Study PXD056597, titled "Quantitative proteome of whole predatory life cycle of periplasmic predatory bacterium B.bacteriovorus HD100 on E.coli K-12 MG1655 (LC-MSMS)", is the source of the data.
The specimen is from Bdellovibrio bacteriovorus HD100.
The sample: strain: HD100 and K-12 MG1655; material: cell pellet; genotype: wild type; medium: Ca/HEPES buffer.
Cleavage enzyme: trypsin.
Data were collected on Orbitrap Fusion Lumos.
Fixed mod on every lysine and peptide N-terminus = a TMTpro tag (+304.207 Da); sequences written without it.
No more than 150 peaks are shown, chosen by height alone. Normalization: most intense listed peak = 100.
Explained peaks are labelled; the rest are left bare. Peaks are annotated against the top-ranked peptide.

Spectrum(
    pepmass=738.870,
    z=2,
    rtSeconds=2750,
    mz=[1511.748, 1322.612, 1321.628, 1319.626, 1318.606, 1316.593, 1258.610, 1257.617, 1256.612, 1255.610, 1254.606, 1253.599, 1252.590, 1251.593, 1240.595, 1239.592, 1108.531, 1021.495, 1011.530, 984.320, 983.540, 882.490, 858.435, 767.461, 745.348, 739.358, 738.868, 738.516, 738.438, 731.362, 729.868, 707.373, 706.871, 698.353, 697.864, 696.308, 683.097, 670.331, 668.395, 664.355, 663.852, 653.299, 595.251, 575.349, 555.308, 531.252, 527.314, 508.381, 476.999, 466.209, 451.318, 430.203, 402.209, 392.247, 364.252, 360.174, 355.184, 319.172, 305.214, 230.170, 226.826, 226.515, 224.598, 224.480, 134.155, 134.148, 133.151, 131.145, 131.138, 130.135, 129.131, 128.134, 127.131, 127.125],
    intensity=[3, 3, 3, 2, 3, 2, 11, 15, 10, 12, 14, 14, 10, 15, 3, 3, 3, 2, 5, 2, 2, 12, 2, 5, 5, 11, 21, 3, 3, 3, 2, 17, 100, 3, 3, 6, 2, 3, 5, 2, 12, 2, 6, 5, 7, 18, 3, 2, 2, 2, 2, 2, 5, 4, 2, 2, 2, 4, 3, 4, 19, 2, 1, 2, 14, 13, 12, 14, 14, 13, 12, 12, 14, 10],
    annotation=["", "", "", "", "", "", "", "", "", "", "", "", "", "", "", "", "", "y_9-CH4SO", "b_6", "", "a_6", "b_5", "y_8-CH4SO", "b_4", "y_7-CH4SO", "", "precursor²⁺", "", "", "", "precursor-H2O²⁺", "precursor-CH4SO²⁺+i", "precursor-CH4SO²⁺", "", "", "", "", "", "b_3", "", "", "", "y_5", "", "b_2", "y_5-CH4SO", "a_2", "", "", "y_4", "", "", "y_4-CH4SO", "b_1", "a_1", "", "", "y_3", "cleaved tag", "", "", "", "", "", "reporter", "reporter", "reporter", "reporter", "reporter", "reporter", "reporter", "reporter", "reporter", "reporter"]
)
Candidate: SYIVDEM[Oxidation]GSR, firm
Monoisotopic mass: 1475.7251 Da
Share of listed intensity explained: 62%
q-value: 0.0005
Precursor neutral mass: 1475.725 Da
Order not shown by the fragments: G8-R10